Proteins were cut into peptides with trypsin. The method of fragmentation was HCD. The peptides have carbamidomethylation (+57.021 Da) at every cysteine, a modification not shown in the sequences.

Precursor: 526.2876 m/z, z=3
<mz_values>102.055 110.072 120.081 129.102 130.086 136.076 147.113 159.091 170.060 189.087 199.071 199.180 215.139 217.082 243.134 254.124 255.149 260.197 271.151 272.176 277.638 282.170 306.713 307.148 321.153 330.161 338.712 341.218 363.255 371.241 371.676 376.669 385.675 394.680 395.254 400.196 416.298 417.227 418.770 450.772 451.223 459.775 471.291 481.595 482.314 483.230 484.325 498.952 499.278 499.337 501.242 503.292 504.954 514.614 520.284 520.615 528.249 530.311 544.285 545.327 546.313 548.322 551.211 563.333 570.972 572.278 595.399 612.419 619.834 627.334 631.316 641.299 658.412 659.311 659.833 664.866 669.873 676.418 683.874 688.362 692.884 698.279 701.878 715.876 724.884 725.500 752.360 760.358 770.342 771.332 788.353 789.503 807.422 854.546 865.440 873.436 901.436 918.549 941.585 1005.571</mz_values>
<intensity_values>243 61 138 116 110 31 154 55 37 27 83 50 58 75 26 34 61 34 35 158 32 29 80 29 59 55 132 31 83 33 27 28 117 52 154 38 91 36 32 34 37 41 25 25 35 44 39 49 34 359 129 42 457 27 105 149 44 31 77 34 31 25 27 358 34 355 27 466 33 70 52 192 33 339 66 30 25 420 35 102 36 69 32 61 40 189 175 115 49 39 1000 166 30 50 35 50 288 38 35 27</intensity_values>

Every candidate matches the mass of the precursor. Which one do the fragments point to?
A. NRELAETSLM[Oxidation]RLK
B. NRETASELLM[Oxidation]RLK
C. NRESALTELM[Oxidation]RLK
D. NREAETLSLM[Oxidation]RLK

B, peptide NRETASELLM[Oxidation]RLK. Ion types: b and y; matched: 12 for A, 24 for B, 12 for C and 12 for D.

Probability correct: 99%
Labelled peaks: 788.353 (b7) | 612.419 (y5-CH4SO) | 504.954 (prec-CH4SO(3+)) | 676.418 (y5) | 499.337 (y4-CH4SO) | 563.333 (y4) | 572.278 (b5) | 659.311 (b6) | 901.436 (b8) | 102.055 (immonium E) | 641.299 (b6-H2O) | 725.500 (y6-CH4SO) | 789.503 (y6) | 147.113 (y1) | 395.254 (y6(2+)) | 520.615 (prec-NH3(3+)) | 338.712 (y5(2+)) | 501.242 (b4) | 385.675 (b7-H2O(2+)) | 129.102 (y1-H2O) | 760.358 (a7) | 130.086 (y1-NH3) | 520.284 (prec-H2O(3+)) | 416.298 (y3) | 199.071 (int(SE-H2O)) | 363.255 (y6-CH4SO(2+)) | 306.713 (y5-CH4SO(2+)) | 544.285 (a5) | 217.082 (int(SE)) | 715.876 (b12(2+)) | 321.153 (b6-H2O(2+)) | 215.139 (int(EL-CO)) | 330.161 (b6(2+)) | 631.316 (a6) | 394.680 (b7(2+)) | 854.546 (y7-CH4SO) | 873.436 (a8) | 770.342 (b7-H2O) | 483.230 (b4-H2O) | 503.292 (y8(2+)) | 459.775 (y7(2+)) | 771.332 (b7-NH3) | 400.196 (b3) | 918.549 (y7) | 451.223 (b8(2+)) | 417.227 (int(LM[Oxidation]R)) | 271.151 (b2) | 450.772 (y7-H2O(2+)) | 260.197 (y2) | 254.124 (b2-NH3) | 277.638 (b5-H2O(2+)) | 530.311 (int(LLM[Oxidation]R)) | 282.170 (y4(2+)) | 189.087 (int(SE-CO)) | 1005.571 (y8) | 243.134 (int(EL)) | 471.291 (y8-CH4SO(2+))